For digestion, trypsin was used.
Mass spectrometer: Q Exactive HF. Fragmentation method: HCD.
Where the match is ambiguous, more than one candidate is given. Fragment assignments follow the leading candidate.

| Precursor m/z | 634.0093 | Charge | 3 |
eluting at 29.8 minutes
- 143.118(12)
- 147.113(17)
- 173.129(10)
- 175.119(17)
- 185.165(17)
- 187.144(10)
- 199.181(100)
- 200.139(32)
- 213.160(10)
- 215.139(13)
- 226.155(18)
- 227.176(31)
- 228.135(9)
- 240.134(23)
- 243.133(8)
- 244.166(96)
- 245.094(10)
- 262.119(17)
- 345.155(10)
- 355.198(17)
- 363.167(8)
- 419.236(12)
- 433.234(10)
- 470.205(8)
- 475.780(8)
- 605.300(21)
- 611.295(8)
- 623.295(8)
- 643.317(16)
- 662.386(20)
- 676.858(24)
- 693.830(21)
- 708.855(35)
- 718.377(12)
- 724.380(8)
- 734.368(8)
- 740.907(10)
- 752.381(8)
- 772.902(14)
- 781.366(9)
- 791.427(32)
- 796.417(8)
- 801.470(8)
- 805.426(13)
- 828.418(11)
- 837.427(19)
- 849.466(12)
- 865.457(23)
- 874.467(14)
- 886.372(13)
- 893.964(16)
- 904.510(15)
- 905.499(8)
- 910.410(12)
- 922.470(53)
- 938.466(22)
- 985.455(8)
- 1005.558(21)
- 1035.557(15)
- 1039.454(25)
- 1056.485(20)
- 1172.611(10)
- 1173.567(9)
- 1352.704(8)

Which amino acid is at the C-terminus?
That is lysine (K).

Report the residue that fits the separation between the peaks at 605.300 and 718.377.
The peaks are 113.077 apart, matching leucine or isoleucine (L/I) with residue mass 113.084.

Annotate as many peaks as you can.
147.113,y1 +K
244.166,y2 +P
605.300,y5 +TME
718.377,y6 +L
922.470,y8 +GF
1172.611,y10 +HI
708.855,y12 2+ +PM[Oxidation]
772.902,y13 2+ +K
837.427,y14 2+ +E
893.964,y15 2+ +I
227.176,b2 +II
865.457,b7
433.234,b7 2+
1035.557,b9 +IG
226.155,y2-H2O
355.198,y3-H2O
1352.704,y12-CH4SO
676.858,y12-CH4SO 2+
740.907,y13-CH4SO 2+
805.426,y14-CH4SO 2+
828.418,y14-H2O 2+
199.181,a2
187.144,int LT-CO
215.139,int LT
243.133,int IE
245.094,int PM[Oxidation]

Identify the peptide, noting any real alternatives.
IIEKPM[Oxidation]HIGFLTMEPK
Assignment confidence: 99%
Alternative assignments: none

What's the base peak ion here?
m/z 199.181 is a2: the first 2 residues (II), charge 1+, minus CO.

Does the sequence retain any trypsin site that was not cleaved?
No missed sites.